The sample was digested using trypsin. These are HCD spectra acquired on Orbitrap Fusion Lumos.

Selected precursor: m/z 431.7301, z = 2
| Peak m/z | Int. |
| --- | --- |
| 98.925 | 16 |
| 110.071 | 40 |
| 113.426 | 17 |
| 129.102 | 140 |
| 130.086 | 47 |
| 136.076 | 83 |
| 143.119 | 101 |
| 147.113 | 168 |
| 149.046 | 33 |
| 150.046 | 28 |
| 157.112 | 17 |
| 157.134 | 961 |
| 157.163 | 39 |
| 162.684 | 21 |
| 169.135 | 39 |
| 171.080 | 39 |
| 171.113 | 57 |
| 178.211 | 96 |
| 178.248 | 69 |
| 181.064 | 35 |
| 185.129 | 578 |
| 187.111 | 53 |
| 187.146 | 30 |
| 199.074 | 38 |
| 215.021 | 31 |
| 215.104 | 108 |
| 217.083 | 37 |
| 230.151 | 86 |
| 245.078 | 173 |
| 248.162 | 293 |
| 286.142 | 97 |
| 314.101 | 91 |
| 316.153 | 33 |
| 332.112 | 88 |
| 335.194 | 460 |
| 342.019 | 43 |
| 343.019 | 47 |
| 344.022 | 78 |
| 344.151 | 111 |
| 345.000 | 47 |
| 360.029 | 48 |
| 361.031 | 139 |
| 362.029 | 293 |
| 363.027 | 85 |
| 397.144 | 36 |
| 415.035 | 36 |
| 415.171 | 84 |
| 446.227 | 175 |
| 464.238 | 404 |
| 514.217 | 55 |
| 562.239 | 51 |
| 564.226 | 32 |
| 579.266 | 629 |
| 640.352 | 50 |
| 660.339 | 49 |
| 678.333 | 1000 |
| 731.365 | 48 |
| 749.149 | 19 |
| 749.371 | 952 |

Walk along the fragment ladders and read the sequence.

The precursor's neutral mass is 861.446 Da, given m/z 431.7301 and charge 2+.

The y series goes from the C-terminus, and its starting value is water plus a proton (19.018):
y1 147.113: +128.095 = K
y2 248.162: +101.049 = T
y3 335.194: +87.032 = S
y4 464.238: +129.044 = E
y5 579.266: +115.028 = D
y6 678.333: +99.067 = V
y7 749.371: +71.038 = A
End of the y ladder to MH+: 113.08 = L/I

Result: LAVDESTK, 861.444 Da (calculated). Telling L from I takes more than these masses.

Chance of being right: 0.99
Peak labels: 678.333 is y6, 157.134 is a2, 749.371 is y7, 579.266 is y5, 185.129 is b2, 335.194 is y3, 464.238 is y4, 248.162 is y2, 446.227 is y4-18, 245.078 is internal-DE, 147.113 is y1, 129.102 is y1-18, 215.104 is internal-VD, 143.119 is internal-AV-28, 286.142 is internal-AVD, 314.101 is internal-DES-18, 332.112 is internal-DES, 230.151 is y2-18, 171.113 is internal-AV, 187.111 is internal-VD-28, 562.239 is y5-17, 731.365 is y7-18, 130.086 is y1-17, 199.074 is internal-ES-18, 217.083 is internal-ES